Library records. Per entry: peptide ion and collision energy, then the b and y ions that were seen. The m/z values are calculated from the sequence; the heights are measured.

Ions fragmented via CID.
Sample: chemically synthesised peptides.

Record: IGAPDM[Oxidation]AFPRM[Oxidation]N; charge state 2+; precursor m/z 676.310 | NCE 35
• 533.250:5 "y4"
• 555.739:100 "y9²⁺"
• 591.258:15 "y10²⁺"
• 601.265:1 "b6"
• 610.284:25 "b11²⁺"
• 619.768:4 "y11²⁺"
• 819.371:2 "b8"
• 1013.418:2 "y8"
• 1110.471:3 "y9"

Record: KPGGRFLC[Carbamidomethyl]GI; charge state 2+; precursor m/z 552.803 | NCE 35
• 189.123:8 "y2"
• 226.155:9 "b2"
• 349.154:6 "y3"
• 440.229:1 "y8²⁺"
• 458.745:22 "b8²⁺"
• 462.238:2 "y4"
• 487.255:31 "b9²⁺"
• 488.755:100 "y9²⁺"
• 496.299:41 "b5"
• 609.307:1 "y5"
• 643.367:1 "b6"
• 756.452:5 "b7"
• 822.429:4 "y7"
• 879.451:28 "y8"
• 916.482:22 "b8"
• 973.504:5 "b9"
• 976.503:64 "y9"

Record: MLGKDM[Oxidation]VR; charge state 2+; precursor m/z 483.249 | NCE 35
• 175.119:4 "y1"
• 245.132:19 "b2"
• 274.187:2 "y2"
• 302.153:5 "b3"
• 332.676:4 "y5²⁺"
• 361.187:55 "y6²⁺"
• 417.729:46 "y7²⁺"
• 421.223:13 "y3"
• 430.248:7 "b4"
• 536.250:36 "y4"
• 545.275:12 "b5"
• 664.345:8 "y5"
• 692.311:2 "b6"
• 721.366:100 "y6"
• 791.379:3 "b7"
• 834.450:11 "y7"

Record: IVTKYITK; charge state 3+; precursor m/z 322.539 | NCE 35
• 213.160:12 "b2"
• 248.160:1 "y2"
• 262.658:2 "y4²⁺"
• 314.207:2 "b3"
• 361.245:1 "y3"
• 377.229:100 "y6²⁺"
• 426.763:34 "y7²⁺"
• 524.308:3 "y4"

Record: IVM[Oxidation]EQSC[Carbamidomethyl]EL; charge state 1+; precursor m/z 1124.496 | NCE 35
• 360.195:4 "b3"
• 489.238:8 "b4"
• 508.207:2 "y4"
• 617.296:28 "b5"
• 636.266:10 "y5"
• 704.328:24 "b6"
• 765.308:10 "y6"
• 864.359:30 "b7"
• 912.344:37 "y7"
• 993.402:100 "b8"
• 1011.412:4 "y8"